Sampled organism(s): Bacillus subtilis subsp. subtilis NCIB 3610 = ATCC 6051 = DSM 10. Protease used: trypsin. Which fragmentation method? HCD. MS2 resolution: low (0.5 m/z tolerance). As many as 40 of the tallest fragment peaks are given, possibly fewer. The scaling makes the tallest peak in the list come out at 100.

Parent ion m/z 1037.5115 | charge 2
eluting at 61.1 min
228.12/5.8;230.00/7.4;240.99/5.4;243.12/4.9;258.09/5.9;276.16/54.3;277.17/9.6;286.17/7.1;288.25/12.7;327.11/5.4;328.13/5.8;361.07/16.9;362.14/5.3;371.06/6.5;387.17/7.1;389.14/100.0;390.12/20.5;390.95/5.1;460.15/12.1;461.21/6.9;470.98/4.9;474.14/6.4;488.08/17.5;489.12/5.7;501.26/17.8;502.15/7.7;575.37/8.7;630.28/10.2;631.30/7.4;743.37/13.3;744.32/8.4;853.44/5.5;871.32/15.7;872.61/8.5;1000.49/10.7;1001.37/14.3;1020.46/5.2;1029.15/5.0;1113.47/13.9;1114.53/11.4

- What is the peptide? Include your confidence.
  C[Carbamidomethyl]DLVSEQELEQLENVLR
Match confidence: 99%

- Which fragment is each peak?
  {"258.09": "b2-H2O", "276.16": "b2", "288.25": "y2", "361.07": "a3", "371.06": "b3-H2O", "387.17": "y3", "389.14": "b3", "390.12": "b3 iso1", "460.15": "a4", "488.08": "b4", "489.12": "b4 iso1", "501.26": "y4", "502.15": "y4 iso1", "575.37": "b5", "630.28": "y5", "743.37": "y6", "853.44": "y7-H2O", "871.32": "y7", "1000.49": "y8", "1113.47": "y9", "1114.53": "y9 iso1"}